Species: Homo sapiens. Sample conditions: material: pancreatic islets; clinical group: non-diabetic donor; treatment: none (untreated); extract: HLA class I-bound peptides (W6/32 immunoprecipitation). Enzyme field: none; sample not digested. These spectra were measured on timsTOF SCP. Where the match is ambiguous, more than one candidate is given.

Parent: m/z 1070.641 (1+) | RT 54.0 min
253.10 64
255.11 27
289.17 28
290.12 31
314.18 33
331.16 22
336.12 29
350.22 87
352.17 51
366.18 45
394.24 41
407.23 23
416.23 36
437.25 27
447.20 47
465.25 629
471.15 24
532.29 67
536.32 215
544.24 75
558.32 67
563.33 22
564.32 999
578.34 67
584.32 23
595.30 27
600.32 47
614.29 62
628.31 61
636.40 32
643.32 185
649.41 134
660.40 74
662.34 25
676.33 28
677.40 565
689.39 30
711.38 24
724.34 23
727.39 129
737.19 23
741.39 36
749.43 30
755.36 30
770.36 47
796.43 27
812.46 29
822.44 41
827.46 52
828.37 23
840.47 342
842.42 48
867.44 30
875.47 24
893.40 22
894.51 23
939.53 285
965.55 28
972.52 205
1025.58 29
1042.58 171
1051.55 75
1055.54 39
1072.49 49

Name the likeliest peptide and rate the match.
VLHDVIYVI
Posterior probability: 99%

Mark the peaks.
mz,ion
564.32,b(5)
465.25,b(4)
677.40,b(6)
840.47,b(7)
939.53,b(8)
536.32,a(5)
649.41,a(6)
350.22,b(3)
253.10,HD internal
352.17,HDV internal
366.18,LHD internal
394.24,y(3)
822.44,b(7)-H2O
812.46,a(7)
437.25,a(4)

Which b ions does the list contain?
b3, b4, b5, b6, b7 and b8.